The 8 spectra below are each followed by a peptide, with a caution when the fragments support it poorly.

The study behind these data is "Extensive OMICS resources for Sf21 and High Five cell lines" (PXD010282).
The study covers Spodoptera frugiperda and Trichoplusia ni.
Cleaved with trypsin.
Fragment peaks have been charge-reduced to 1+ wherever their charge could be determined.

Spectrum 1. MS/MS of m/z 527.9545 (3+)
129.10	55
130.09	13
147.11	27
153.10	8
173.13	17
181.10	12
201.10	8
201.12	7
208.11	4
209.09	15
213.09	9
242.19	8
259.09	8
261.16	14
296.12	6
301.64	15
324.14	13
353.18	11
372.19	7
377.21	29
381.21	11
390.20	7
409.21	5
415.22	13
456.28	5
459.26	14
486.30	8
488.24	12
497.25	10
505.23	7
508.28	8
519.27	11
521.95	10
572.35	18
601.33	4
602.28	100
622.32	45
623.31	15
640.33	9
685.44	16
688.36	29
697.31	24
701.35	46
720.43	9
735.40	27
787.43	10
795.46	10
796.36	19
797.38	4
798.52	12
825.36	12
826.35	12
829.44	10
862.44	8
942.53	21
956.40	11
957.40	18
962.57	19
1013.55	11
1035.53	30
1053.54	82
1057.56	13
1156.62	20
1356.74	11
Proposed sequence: QPSLVDIKVPDENK
Match probability: 99%
Formula: C69H116N18O24 | Error: +0.4 ppm | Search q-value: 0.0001 | Stretches of unproven order: Q1-P2, S3-L4, P10-D11
Fragment ions:
* 129.10 = y1-H2O
* 130.09 = y1-NH3
* 147.11 = y1
* 173.13 = int SL-CO
* 201.12 = int SL
* 208.11 = b2-H2O
* 209.09 = b2-NH3
* 213.09 = int PD
* 242.19 = int IK
* 261.16 = y2
* 301.64 = y5^2
* 372.19 = y3-H2O
* 390.20 = y3
* 409.21 = b4-NH3
* 415.22 = y7^2
* 456.28 = int VDIK
* 508.28 = b5-NH3
* 521.95 = parent-H2O^3
* 602.28 = y5
* 622.32 = b6-H2O
* 623.31 = b6-NH3
* 640.33 = b6
* 701.35 = y6
* 735.40 = b7-H2O
* 829.44 = y7
* 942.53 = y8
* 962.57 = b9-H2O
* 1057.56 = y9
* 1156.62 = y10
* 1356.74 = y12

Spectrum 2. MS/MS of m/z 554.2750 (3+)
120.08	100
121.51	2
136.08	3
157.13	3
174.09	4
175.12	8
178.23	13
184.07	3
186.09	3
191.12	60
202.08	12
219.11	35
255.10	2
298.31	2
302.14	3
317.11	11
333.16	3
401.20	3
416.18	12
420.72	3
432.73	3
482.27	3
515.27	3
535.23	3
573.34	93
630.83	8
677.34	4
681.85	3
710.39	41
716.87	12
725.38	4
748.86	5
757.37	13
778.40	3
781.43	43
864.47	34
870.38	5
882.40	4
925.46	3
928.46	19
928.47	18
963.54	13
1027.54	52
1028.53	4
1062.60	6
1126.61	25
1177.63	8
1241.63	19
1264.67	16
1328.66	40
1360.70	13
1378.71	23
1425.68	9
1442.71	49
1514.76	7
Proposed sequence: FANSDVVM(+15.99)AHPTISR
Match probability: 99%
Formula: C71H113N21O23S | Error: -0.4 ppm | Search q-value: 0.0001 | Stretches of unproven order: P11-S14
Fragment ions:
* 120.08 = Imm-F
* 174.09 = int NS-CO
* 175.12 = y1
* 184.07 = int NS-H2O
* 186.09 = int AN
* 191.12 = a2
* 202.08 = int NS
* 219.11 = b2
* 302.14 = int SDV
* 317.11 = int NSD
* 333.16 = b3
* 401.20 = int SDVV
* 416.18 = int NSDV
* 573.34 = y5
* 710.39 = y6
* 725.38 = y14-CH4SO^2
* 748.86 = y14-NH3^2
* 757.37 = y14^2
* 781.43 = y7
* 864.47 = y8-CH4SO
* 928.47 = y8
* 963.54 = y9-CH4SO
* 1027.54 = y9
* 1062.60 = y10-CH4SO
* 1126.61 = y10
* 1177.63 = y11-CH4SO
* 1241.63 = y11
* 1264.67 = y12-CH4SO
* 1328.66 = y12
* 1378.71 = y13-CH4SO
* 1425.68 = y13-NH3
* 1442.71 = y13

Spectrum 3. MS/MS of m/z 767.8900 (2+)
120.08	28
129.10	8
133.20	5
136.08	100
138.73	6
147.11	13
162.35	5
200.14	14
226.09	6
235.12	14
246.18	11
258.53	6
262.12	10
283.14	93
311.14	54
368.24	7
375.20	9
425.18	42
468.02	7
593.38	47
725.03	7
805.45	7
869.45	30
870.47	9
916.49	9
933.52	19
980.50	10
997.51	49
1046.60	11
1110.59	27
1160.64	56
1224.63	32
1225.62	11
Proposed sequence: YFNLQEM(+15.99)PHIVK
Match probability: 99%
Formula: C71H107N17O19S | Error: +0.3 ppm | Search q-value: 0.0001 | Stretches of unproven order: Y1-F2, E6-M7, P8-I10
Fragment ions:
* 120.08 = Imm-F
* 129.10 = y1-H2O
* 136.08 = Imm-Y
* 147.11 = y1
* 235.12 = int PH
* 246.18 = y2
* 262.12 = int FN
* 283.14 = a2
* 311.14 = b2
* 375.20 = int FNL
* 425.18 = b3
* 593.38 = y5
* 869.45 = y7
* 980.50 = y8-NH3
* 997.51 = y8
* 1046.60 = y9-CH4SO
* 1110.59 = y9
* 1160.64 = y10-CH4SO
* 1224.63 = y10

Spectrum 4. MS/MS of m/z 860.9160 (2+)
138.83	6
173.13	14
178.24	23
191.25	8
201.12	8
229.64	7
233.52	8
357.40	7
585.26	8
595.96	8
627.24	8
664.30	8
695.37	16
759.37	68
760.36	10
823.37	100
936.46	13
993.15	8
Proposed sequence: SLIDNNQIPVEM(+15.99)M(+15.99)GK
Match probability: 90%
Formula: C71H121N19O26S2 | Error: +0.2 ppm | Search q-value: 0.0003 | Stretches of unproven order: S1-L2, I3-Q7, P9-V10, E11-K15
Fragment ions:
* 173.13 = a2
* 201.12 = b2
* 627.24 = y5
* 759.37 = y7-CH4SO
* 823.37 = y7
* 936.46 = y8

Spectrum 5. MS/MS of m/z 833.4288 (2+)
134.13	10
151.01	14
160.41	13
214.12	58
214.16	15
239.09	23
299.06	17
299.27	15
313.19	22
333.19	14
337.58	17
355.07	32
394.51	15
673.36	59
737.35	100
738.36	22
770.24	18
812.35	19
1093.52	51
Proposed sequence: GGVVFLDQLPM(+15.99)TSTGK
Match probability: 90%
Formula: C73H120N18O24S | Error: -0.8 ppm | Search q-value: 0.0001 | Stretches of unproven order: G1-V3, F5-L6, D7-L9, P10-K16
Fragment ions:
* 214.12 = b3
* 313.19 = b4
* 737.35 = y7
* 1093.52 = y10

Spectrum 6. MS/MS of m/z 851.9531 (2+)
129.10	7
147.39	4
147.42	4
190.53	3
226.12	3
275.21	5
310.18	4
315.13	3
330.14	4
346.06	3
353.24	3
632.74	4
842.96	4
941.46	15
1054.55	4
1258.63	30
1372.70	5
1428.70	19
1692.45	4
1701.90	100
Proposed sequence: RNEVVLDDLSTADKK
Match probability: 60%
Fragment ions:
* 129.10 = y1-H2O
* 275.21 = y2
* 842.96 = parent-H2O^2
* 941.46 = b8
* 1054.55 = b9
* 1428.70 = b13

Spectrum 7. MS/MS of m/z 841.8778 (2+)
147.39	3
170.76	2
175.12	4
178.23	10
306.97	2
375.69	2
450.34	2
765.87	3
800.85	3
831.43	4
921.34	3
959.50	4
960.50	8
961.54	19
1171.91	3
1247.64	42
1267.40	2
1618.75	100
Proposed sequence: (+42.01)-M(+15.99)MDGNDLVTETSRR
Match probability: 40%
Next best: (+42.01)-MM(+15.99)DGNDLVTETSRR 20%
Fragment ions (top candidate):
* 175.12 = y1
* 831.43 = y7-NH3
* 961.54 = y8
* 1247.64 = y11

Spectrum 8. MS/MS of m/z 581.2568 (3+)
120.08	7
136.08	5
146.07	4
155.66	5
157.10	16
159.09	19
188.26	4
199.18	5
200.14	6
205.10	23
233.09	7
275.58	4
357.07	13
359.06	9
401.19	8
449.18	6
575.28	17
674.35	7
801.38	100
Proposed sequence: TMWFDLM(+15.99)PETSPRD
Match probability: 55%
Fragment ions:
* 120.08 = Imm-F
* 159.09 = Imm-W
* 205.10 = a2
* 233.09 = b2
* 401.19 = y7^2
* 449.18 = int WFD
* 575.28 = y5
* 801.38 = y7